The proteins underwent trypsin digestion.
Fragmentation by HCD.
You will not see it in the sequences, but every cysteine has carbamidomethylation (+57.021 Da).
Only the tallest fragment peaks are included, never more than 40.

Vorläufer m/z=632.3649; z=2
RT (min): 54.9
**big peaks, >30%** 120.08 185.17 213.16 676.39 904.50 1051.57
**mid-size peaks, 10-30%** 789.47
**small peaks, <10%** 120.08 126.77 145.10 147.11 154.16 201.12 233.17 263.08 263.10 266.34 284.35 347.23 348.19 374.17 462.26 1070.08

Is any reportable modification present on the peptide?
Yep: deamidation on N4.

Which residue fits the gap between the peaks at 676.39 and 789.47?
The residue matching the gap of 113.08 is leucine or isoleucine (L/I), residue mass 113.08.

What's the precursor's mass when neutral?
1262.715 Da, calculated as (m/z − 1.00728) × 2.

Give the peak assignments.
147.11 y1 +K, 347.23 y3 +SI, 462.26 y4 +D, 676.39 y6 +TL, 789.47 y7 +I, 904.50 y8 +N(+0.98), 1051.57 y9 +F, 213.16 b2 +VL, 185.17 a2, 201.12 int. SI, 263.10 int. FN(+0.98), 120.08 immonium F

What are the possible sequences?
1. VLFN(+0.98)ITLDSIK (prob. 99%)

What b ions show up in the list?
b2.

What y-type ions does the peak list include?
y1, y3, y4, y6, y7, y8 and y9.